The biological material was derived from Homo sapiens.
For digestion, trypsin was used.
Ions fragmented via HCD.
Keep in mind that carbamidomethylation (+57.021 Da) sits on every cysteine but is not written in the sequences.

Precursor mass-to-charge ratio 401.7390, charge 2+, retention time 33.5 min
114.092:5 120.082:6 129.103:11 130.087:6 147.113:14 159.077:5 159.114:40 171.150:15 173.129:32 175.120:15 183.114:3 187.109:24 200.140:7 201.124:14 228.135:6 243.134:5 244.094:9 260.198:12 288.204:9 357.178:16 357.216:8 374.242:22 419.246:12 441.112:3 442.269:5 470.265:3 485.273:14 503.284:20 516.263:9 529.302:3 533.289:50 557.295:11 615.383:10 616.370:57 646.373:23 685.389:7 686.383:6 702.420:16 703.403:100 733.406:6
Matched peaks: y6 703.403; y5 616.370; a2 159.114; int. SL-CO 173.129; b2 187.109; y3 374.242; y4 503.284; int. LQ(+0.98)N 357.178; y4-H2O 485.273; int. SL 201.124; y1 147.113; y2 260.198; y1-H2O 129.103; int. Q(+0.98)N 244.094; y3-NH3 357.216; int. NL-CO 200.140; y6-H2O 685.389; int. NL 228.135; y1-NH3 130.087; int. LQ(+0.98) 243.134; int. SL-H2O 183.114; int. LQ(+0.98)NL 470.265
Likeliest peptide: VSLQ(+0.98)NLK
Posterior probability: 98%
PTMs: deamidation on Q4
Formula: C35H63N9O12
Matched intensity: 67%
Bonds covered: 6 of 6